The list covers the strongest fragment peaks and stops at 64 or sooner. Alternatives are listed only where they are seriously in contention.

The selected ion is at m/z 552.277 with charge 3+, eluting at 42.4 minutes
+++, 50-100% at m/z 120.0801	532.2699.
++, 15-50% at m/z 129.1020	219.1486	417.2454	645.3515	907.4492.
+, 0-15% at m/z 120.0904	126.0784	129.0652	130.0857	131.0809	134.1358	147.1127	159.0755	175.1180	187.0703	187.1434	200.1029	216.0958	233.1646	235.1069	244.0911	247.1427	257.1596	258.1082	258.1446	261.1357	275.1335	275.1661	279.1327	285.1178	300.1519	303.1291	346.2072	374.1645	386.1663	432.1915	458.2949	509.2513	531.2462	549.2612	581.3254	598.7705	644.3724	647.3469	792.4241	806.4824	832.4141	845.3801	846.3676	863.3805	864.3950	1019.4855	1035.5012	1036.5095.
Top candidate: VFTNSAQDFIDAAQK 90%
Modifications: none | Molecular formula: C73H111N19O25 | Monoisotopic mass: 1653.7999 Da | Bonds covered: 11 of 14
Fragment annotation:
immonium F: 120.0801
y1-H2O: 129.1020
y1-NH3: 130.0857
int(SA-CO): 131.0809
y1: 147.1127
int(SA): 159.0755
int(DA): 187.0703
int(AQ): 200.1029
int(TN): 216.0958
a2: 219.1486
int(QD): 244.0911
b2: 247.1427
y2-H2O: 257.1596
int(DAA): 258.1082
y2-NH3: 258.1446
y2: 275.1661
int(TNS-H2O): 285.1178
int(IDA): 300.1519
int(TNS): 303.1291
y3: 346.2072
int(TNSA): 374.1645
int(DAAQ): 386.1663
y4: 417.2454
y9-H2O++: 509.2513
b5-H2O: 531.2462
y5: 532.2699
b5: 549.2612
y6: 645.3515
y7: 792.4241
b8-H2O: 845.3801
b8-NH3: 846.3676
b8: 863.3805
y8: 907.4492
y9: 1035.5012
y9 isotope: 1036.5095

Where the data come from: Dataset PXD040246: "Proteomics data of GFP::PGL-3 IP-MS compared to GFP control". The biological source of the sample is Caenorhabditis elegans. Sample details: material: embryos; treatment: heat stress (26 °C); extract: GFP-Trap immunoprecipitation. The proteins were cleaved with trypsin. These are HCD spectra acquired on Orbitrap Exploris 480.